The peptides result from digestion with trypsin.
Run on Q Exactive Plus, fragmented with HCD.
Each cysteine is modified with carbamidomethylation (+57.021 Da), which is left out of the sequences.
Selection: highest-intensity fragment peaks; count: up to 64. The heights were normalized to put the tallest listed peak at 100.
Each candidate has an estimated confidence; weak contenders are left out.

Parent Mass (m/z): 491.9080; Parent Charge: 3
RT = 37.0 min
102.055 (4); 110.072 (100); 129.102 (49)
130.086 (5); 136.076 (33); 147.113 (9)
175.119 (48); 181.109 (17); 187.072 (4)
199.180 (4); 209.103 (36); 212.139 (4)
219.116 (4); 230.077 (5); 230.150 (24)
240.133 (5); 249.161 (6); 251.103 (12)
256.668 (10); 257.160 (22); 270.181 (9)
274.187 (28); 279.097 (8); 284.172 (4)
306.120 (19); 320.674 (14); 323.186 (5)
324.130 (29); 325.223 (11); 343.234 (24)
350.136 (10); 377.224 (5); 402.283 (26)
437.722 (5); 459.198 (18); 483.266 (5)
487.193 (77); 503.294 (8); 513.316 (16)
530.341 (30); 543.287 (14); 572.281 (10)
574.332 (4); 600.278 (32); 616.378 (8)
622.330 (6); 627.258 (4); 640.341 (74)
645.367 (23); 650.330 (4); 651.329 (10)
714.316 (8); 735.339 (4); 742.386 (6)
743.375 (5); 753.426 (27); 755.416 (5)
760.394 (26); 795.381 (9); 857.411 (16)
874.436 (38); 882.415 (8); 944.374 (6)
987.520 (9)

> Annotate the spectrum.
y1 +R at 175.119, y2 +V at 274.187, y3 +K at 402.283, y4 +Q at 530.341, y5 +D at 645.367, y5++ at 323.186, y6 +D at 760.394, y7 +N at 874.436, y7++ at 437.722, y8 +L at 987.520, b2 +HA at 209.103, b3 +D at 324.130, b4 +Y at 487.193, b5 +L at 600.278, b6 +N at 714.316, b8 +DD at 944.374, y2-NH3 at 257.160, y4-NH3 at 513.316, y6-H2O at 742.386, y6-NH3 at 743.375, y7-NH3 at 857.411, b3-H2O at 306.120, a2 at 181.109, a4 at 459.198, a5 at 572.281, int. AD at 187.072, int. ND at 230.077, int. DY-CO at 251.103, int. DY at 279.097, int. ADY at 350.136, H immonium at 110.072, Y immonium at 136.076

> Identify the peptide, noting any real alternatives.
1) HADYLNDDQKVR: high
Likely also present: TKLPPGVDR, 2+, precursor 491.79. Ions: b2 at 230.150, b3 at 343.234, y5 at 543.287, y6 at 640.341, y7 at 753.426